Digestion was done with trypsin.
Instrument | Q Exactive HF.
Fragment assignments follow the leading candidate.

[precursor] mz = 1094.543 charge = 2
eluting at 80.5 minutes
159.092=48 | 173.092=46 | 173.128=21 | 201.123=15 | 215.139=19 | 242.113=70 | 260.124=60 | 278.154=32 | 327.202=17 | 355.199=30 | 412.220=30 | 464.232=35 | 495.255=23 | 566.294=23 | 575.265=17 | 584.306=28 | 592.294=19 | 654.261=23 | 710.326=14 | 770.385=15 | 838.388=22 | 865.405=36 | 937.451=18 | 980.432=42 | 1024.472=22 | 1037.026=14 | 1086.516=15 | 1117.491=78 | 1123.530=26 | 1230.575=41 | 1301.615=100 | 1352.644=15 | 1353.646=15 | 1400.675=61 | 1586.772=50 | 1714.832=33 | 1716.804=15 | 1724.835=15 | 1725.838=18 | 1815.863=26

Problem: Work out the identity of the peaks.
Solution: 278.154 is y2, 464.232 is y3, 592.294 is y4, 865.405 is y6, 980.432 is y7, 1117.491 is y8, 1230.575 is y9, 1301.615 is y10, 1400.675 is y11, 1586.772 is y12, 1714.832 is y14, 1815.863 is y15, 173.092 is b2, 260.124 is b3, 1724.835 is b16, 575.265 is y4-NH3, 242.113 is b3-H2O, 355.199 is b4-H2O, 584.306 is b7-H2O, 770.385 is b8-H2O, 173.128 is internal SI-CO, 201.123 is internal SI, 215.139 is internal IT, 159.092 is immonium W, 1725.838 is b16 M+1

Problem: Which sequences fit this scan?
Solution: TASITGAWVALHDC[+57.0215]IQWMK
Assignment confidence: secure

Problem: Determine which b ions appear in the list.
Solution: b2, b3 and b16.

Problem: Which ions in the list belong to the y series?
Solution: y2, y3, y4, y6, y7, y8, y9, y10, y11, y12, y14 and y15.

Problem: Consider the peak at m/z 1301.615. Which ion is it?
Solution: The peak at m/z 1301.615 is assigned to y10, which represents the last 10 residues (ALHDCIQWMK), charge 1+.